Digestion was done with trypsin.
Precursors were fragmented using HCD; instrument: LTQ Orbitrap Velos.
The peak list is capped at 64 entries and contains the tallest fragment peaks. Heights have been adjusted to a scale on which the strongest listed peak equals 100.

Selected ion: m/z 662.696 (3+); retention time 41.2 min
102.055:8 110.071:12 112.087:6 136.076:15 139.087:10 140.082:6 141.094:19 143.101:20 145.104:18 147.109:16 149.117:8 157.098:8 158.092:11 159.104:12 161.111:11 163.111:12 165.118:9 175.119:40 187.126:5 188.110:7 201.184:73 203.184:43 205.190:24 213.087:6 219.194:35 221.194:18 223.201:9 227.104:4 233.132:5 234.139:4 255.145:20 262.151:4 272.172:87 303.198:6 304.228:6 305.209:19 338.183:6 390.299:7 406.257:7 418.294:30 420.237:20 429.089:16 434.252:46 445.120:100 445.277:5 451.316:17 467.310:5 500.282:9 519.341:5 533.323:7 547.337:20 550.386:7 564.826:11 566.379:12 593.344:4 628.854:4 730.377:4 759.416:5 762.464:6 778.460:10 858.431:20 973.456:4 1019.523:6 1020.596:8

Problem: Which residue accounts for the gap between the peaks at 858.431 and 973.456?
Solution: With a residue mass of 115.027, aspartate (D) matches the gap of 115.025.

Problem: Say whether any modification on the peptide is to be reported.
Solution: Yes, the peptide is modified: an iTRAQ 8-plex tag on the N-terminus and an iTRAQ 8-plex tag on K2.

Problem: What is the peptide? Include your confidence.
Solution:
#1 [iTRAQ8plex]-EK[iTRAQ8plex]FDGATEVEPR (0.99)

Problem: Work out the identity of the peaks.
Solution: 175.119 [y1]; 272.172 [y2]; 500.282 [y4]; 730.377 [y6]; 858.431 [y8]; 973.456 [y9]; 434.252 [b1]; 564.826 [b4 2+]; 593.344 [b5 2+]; 628.854 [b6 2+]; 158.092 [y1-NH3]; 255.145 [y2-NH3]; 406.257 [a1]; 102.055 [imm. E]; 112.087 [imm. R-NH3]; 305.209 [tag ion]

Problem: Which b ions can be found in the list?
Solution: b1, b4, b5 and b6.

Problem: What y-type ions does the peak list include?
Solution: y1, y2, y4, y6, y8 and y9.

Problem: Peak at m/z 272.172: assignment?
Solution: That peak, m/z 272.172, is y2: the last 2 residues (PR), charge 1+.